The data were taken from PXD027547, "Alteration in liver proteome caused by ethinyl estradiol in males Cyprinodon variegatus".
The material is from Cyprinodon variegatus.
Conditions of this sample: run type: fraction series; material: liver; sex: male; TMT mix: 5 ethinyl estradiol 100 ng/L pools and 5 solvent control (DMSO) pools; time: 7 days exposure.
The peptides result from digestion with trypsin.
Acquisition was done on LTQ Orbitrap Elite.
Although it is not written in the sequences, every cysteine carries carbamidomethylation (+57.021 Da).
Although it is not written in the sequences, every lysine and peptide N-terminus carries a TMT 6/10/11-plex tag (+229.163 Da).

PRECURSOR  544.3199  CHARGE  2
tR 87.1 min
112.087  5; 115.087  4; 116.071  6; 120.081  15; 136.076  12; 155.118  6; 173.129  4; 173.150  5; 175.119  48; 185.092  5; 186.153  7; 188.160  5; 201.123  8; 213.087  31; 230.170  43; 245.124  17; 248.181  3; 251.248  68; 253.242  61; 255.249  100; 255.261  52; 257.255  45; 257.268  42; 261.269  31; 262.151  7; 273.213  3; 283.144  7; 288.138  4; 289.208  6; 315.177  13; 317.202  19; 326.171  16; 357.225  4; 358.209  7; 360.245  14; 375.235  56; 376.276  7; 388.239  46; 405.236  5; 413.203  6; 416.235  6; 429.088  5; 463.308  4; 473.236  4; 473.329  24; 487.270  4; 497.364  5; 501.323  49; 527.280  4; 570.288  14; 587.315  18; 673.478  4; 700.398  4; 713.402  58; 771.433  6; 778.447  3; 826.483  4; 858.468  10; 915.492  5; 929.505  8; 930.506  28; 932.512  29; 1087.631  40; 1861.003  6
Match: SALPDLSR
Estimated confidence: 99%
Modifications: only the fixed ones; Elemental formula: C44[13C]4H83N12[15N]O15; Calculated mass: 1086.6236 Da; Error: +1.5 ppm; Observed mass: 1086.625 Da; Order not fixed by the main ion series: P4-D5
Assigned peaks: 175.119 [y1]; 262.151 [y2]; 375.235 [y3]; 587.315 [y5]; 700.398 [y6]; 771.433 [y7]; 317.202 [b1]; 388.239 [b2]; 501.323 [b3]; 713.402 [b5]; 826.483 [b6]; 245.124 [y2-NH3]; 357.225 [y3-H2O]; 358.209 [y3-NH3]; 473.236 [y4-NH3]; 570.288 [y5-NH3]; 289.208 [a1]; 360.245 [a2]; 473.329 [a3]; 1087.631 [precursor]; 326.171 [int. LPD]; 413.203 [int. PDLS]; 112.087 [imm(R-NH3)]; 230.170 [cleaved tag]